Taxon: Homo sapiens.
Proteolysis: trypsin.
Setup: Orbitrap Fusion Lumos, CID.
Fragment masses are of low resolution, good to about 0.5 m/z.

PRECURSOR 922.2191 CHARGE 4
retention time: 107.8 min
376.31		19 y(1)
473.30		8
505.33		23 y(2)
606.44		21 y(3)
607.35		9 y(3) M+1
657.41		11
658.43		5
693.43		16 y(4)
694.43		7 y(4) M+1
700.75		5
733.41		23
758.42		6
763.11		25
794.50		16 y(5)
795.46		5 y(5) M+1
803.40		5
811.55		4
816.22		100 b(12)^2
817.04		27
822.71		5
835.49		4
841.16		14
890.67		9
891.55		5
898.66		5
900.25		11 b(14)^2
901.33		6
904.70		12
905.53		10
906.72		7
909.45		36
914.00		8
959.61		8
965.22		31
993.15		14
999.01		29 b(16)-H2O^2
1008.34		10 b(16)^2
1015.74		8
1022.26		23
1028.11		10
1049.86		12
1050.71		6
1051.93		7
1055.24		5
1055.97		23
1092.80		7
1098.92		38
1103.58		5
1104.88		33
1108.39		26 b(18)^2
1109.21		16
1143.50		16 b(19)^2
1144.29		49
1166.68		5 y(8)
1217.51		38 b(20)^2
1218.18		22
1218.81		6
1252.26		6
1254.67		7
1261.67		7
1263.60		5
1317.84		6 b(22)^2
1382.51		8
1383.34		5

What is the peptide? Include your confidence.
[+229.1629]-C[+57.0215]APAASSLDGNK[+229.1629]PAESSLAFSNEETSTEK[+229.1629] (99%)

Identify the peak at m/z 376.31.
For m/z 376.31, the assignment is y(1): the last residue (K), charge 1+.

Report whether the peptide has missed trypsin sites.
The peptide contains none.

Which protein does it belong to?
A-kinase anchor protein 13 (AKAP13, Q12802), residues 536 to 564.